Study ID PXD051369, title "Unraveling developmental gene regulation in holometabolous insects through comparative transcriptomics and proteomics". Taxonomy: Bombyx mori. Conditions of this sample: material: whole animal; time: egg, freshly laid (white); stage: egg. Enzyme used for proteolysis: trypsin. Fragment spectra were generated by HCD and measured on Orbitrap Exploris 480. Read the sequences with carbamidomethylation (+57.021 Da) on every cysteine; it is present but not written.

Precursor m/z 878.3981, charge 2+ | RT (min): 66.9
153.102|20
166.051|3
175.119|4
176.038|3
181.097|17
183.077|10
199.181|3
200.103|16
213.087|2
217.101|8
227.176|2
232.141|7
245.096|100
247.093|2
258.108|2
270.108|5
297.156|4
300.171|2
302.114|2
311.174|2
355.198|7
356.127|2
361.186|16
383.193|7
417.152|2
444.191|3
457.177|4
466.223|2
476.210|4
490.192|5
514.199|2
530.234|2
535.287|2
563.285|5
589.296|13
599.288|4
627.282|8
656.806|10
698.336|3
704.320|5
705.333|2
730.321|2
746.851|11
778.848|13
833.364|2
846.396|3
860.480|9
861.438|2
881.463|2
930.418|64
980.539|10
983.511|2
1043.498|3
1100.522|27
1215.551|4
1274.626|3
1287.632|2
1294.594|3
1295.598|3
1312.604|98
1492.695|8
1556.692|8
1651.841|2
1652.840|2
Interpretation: AQPM(ox)PDGLPEDIDEGR
Confidence: 0.99
Formula: C72H114N20O29S | Calculated monoisotopic mass: 1754.7781 Da | Mass error: +2.0 ppm | Cleavages seen: 14 of 15
Matched peaks:
175.119: y1
183.077: b2-NH3
200.103: b2
213.087: int(PD)
217.101: int(PM(ox)-CO)
232.141: y2
245.096: int(PM(ox))
270.108: int(PDG)
297.156: b3
361.186: y3
383.193: int(PDGL)
444.191: b4
457.177: int(PM(ox)PD)
476.210: y4
514.199: int(PM(ox)PDG)
589.296: y5
627.282: int(PM(ox)PDGL)
656.806: y12++
704.320: y6
730.321: y13++
746.851: y14-CH4SO++
778.848: y14++
833.364: y7
846.396: parent-CH4SO++
930.418: y8
1043.498: y9
1100.522: y10
1215.551: y11
1294.594: y12-H2O
1295.598: y12-H2O M+1
1312.604: y12
1492.695: y14-CH4SO
1556.692: y14